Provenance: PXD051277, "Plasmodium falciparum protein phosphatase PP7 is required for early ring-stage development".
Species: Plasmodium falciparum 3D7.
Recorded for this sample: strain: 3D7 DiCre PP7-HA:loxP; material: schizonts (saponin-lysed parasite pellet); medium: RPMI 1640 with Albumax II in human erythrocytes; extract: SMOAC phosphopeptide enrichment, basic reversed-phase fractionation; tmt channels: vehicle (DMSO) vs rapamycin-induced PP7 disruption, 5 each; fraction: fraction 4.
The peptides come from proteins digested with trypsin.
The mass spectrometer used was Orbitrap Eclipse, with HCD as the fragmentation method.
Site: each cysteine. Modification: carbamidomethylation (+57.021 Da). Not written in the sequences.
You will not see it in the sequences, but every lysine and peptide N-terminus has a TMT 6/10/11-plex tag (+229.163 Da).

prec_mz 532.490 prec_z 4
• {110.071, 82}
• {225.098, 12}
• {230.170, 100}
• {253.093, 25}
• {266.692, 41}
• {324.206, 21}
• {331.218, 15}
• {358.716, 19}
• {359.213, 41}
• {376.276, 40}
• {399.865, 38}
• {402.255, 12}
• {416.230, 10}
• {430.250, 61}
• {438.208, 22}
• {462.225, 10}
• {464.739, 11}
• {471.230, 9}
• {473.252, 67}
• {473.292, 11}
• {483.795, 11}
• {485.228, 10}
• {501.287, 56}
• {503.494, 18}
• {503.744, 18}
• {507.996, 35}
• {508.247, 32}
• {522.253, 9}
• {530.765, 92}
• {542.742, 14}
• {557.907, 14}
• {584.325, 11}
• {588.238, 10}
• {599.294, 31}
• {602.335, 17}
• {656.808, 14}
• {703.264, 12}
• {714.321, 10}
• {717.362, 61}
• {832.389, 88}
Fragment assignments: {"230.170": "cleaved tag", "530.765": "y7-H3PO4²⁺", "832.389": "b6", "110.071": "Imm-H", "473.252": "y6-H3PO4²⁺", "717.362": "b5", "430.250": "b2", "501.287": "b3", "359.213": "b1", "266.692": "y2²⁺", "376.276": "y1", "507.996": "precursor-H3PO4⁴⁺", "508.247": "precursor-H3PO4⁴⁺ 13C", "599.294": "y8-H3PO4²⁺", "253.093": "internal DH", "324.206": "y3²⁺", "358.716": "y4-H3PO4²⁺", "602.335": "b4", "331.218": "a1", "542.742": "b8²⁺", "656.808": "y9-H3PO4²⁺", "225.098": "internal DH-CO", "402.255": "a2", "584.325": "b4-H2O", "473.292": "a3", "714.321": "y10-H3PO4²⁺", "416.230": "y5-H3PO4²⁺", "485.228": "b7²⁺"}
Possible peptides:
- EAATDDHDNDS[Phospho]DRK | high
Molecular formula: C76[13C]8H134N23[15N]2O37P | Bond coverage: 11 of 13 | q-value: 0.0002 | Protein match: THUMP domain-containing protein (PF3D7_1249100, Q8I4U3) | Position in protein: 74-87 | Neutral mass: 2125.931 Da | Order taken from the database: N9-S11